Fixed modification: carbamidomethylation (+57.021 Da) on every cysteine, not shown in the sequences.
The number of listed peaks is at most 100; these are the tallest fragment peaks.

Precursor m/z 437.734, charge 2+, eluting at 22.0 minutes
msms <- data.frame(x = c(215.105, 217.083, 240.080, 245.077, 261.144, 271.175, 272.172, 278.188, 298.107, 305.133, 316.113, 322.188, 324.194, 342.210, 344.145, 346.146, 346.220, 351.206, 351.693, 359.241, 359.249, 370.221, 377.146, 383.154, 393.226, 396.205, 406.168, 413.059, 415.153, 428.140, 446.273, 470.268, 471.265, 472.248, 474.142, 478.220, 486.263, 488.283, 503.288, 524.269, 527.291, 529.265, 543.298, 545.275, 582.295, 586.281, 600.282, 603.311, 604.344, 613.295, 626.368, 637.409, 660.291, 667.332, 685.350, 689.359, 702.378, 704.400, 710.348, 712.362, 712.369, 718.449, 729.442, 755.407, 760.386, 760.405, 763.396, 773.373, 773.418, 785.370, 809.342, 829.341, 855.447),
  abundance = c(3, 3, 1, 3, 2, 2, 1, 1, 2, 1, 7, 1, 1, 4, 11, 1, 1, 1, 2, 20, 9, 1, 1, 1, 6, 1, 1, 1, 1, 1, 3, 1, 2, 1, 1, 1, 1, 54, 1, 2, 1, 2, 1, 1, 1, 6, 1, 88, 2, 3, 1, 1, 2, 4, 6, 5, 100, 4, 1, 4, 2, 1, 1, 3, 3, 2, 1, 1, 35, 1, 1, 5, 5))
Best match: TAVDEALR
Assignment confidence: 99%
Modified residues: none | Calculated mass: 873.4556 Da | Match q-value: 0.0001 | Source protein: 2,3,4,5-tetrahydropyridine-2,6-dicarboxylate N-succinyltransferase (dapD, Q9ABE7) | Position in protein: 28-35 | Taxon: Caulobacter vibrioides | Stretches of unproven order: A6-R8
Peak identities: 215.105 is int(VD); 217.083 is int(DE-CO); 245.077 is int(DE); 271.175 is y2-NH3; 316.113 is int(DEA); 342.210 is y3-NH3; 344.145 is int(VDE); 351.693 is y6(2+); 359.241 is y3; 470.268 is y4-H2O; 488.283 is y4; 586.281 is y5-NH3; 603.311 is y5; 685.350 is y6-NH3; 702.378 is y6; 755.407 is y7-H2O; 773.418 is y7

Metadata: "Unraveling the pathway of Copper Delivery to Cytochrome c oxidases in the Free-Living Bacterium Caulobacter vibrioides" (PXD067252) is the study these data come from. The sample was prepared from Caulobacter vibrioides NA1000. Recorded for this sample: strain: NA1000; material: whole cells. Digestion protease: trypsin. Data acquired on timsTOF Pro.